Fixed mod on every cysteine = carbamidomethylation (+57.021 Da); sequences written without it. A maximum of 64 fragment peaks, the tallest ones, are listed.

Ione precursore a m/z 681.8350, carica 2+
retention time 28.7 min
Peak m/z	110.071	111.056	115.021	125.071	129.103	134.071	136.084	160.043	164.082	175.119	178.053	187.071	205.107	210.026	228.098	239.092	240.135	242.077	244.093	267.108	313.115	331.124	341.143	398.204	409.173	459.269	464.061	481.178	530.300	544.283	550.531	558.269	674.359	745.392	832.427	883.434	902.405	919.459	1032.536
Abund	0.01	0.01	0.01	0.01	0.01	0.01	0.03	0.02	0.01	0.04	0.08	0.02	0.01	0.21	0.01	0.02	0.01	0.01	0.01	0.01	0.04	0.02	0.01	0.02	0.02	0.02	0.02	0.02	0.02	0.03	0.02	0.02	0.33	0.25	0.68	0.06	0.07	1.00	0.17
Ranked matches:
#1 ADGSLSSAGSAGGAVR (confident, 99%)
Mods: none
Precursor error: +1.4 ppm
Cleavages seen: 10 of 15
From protein: Hydroxyproline O-arabinosyltransferase-like domain-containing protein (CHLRE_09g389763v5, A8J175)
Residues: 47-62
Observed mass: 1361.655 Da
Order not fixed by the main ion series: A1-D2, G9-S10, G12-V15
Fragment assignments: 175.119 -> y1, 459.269 -> y5, 530.300 -> y6, 674.359 -> y8, 745.392 -> y9, 832.427 -> y10, 919.459 -> y11, 1032.536 -> y12, 187.071 -> b2, 244.093 -> b3, 331.124 -> b4, 313.115 -> b4-H2O

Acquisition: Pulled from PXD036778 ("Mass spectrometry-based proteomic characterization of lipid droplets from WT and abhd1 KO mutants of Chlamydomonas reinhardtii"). Sample: Chlamydomonas reinhardtii. Lipid droplets were isolated from nitrogen-starved Chlamydomonas reinhardtii wild type and two abhd1 insertional knockout mutants. Label-free proteomics compares the LD protein composition between the mutants and wild type, with three replicates each. Conditions of this sample: material: isolated lipid droplets; treatment: nitrogen starvation; genotype: wild type. Cleavage enzyme: trypsin. Data acquired on Q Exactive HF.